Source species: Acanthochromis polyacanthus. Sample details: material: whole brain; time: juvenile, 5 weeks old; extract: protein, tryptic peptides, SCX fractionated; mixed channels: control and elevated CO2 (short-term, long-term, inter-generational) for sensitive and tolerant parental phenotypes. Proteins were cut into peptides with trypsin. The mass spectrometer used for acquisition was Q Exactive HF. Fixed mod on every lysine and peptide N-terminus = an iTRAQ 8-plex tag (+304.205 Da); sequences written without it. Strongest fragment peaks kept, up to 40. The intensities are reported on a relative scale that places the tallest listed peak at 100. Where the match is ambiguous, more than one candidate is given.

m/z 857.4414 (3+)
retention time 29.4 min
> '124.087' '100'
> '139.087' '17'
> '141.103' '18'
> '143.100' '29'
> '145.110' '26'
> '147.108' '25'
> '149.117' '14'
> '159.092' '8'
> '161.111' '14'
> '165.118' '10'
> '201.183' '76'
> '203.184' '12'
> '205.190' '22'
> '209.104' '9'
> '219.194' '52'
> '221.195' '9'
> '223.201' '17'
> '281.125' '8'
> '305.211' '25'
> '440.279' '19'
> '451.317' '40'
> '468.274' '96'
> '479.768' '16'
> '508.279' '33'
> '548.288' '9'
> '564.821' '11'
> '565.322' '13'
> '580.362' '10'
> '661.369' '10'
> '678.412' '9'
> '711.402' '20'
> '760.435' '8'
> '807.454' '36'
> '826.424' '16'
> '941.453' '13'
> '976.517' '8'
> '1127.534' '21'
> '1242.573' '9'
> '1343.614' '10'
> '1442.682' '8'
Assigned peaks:
b1 468.27
y1 451.32
b4 807.45
intact tag 305.21
y6 1127.53
y3 711.40
a1 440.28
y4 826.42
y5 941.45
b2 565.32
y2 580.36
y8 1343.61
b3 678.41
y7 1242.57
W immonium 159.09
Suggested sequence: YPIEHGIITN(deam)WDDMEK
Assignment confidence: 95%
Also possible: n/a
Mods: deamidation on N10 | Chemical formula: C102[13C]14H176N26[15N]2O35S | Precursor mass error: +1.5 ppm | Backbone bonds with an ion: 12 of 15 | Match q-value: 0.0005